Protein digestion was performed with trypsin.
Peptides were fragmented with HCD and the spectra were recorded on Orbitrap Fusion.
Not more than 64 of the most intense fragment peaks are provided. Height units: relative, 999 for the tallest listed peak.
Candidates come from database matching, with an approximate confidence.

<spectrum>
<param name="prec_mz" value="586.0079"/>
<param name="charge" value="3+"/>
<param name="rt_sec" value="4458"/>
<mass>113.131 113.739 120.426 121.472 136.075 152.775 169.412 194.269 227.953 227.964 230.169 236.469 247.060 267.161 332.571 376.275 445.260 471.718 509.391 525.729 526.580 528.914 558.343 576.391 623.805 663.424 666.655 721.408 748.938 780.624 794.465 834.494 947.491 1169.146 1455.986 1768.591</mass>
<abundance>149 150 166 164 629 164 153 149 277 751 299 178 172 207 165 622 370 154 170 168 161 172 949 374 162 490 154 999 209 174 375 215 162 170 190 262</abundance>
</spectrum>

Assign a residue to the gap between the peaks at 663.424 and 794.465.
For a gap of 131.041, the match is methionine (M), with residue mass 131.040.

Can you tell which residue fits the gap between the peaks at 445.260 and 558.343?
The separation is 113.083, consistent with leucine or isoleucine (L/I) at residue mass 113.084.

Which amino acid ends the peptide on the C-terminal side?
Lysine (K)

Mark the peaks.
376.275 = y1+ +K[TMT6plex], 576.391 = y3+ +SL, 663.424 = y4+ +S, 794.465 = y5+ +M, 445.260 = b2+ +[TMT6plex]-NT, 558.343 = b3+ +L, 721.408 = b4+ +Y, 834.494 = b5+ +L, 136.075 = imm(Y), 230.169 = whole tag

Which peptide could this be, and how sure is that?
[TMT6plex]-NTLYLQMSSLK[TMT6plex] (99%)

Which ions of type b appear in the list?
b2, b3, b4 and b5.

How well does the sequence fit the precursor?
Calc. m/z 586.0075, error +0.7 ppm.

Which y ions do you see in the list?
y1, y3, y4 and y5.